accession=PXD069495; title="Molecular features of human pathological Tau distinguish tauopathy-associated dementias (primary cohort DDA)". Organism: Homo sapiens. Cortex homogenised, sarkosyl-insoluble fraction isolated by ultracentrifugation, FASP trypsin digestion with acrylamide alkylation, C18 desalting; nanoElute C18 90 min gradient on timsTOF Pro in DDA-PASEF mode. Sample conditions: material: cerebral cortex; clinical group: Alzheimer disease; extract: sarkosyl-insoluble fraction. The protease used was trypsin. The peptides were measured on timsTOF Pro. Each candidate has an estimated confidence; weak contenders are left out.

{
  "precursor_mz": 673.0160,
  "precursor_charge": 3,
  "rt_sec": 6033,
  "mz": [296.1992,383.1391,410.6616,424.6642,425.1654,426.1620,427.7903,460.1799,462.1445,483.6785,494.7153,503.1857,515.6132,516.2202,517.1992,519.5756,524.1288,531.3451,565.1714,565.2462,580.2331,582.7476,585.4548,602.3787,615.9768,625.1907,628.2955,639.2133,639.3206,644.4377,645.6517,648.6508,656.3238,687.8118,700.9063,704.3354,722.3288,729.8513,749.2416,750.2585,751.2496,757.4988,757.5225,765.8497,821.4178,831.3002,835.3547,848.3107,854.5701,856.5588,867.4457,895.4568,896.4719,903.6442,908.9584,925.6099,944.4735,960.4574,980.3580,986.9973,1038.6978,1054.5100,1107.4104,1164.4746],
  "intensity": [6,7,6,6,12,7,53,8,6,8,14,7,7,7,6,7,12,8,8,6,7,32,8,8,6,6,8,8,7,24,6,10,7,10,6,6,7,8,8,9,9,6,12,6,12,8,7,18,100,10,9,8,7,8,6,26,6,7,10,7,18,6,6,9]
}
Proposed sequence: INQDPQVMLAPLISIALK plus an iron(III) ion in place of three protons (+52.911 Da), site not determined (90%)
Protein's organism: Homo sapiens | Neutral mass: 2016.026 Da
Ions assigned:
ion	m/z
y8^2	427.7903
b4	524.1288
y5	531.3451
y6	644.4377
b6	749.2416
y7	757.5225
b7-NH3	831.3002
b7	848.3107
y8	854.5701
y16^2	895.4568
y9	925.6099
y10	1038.6978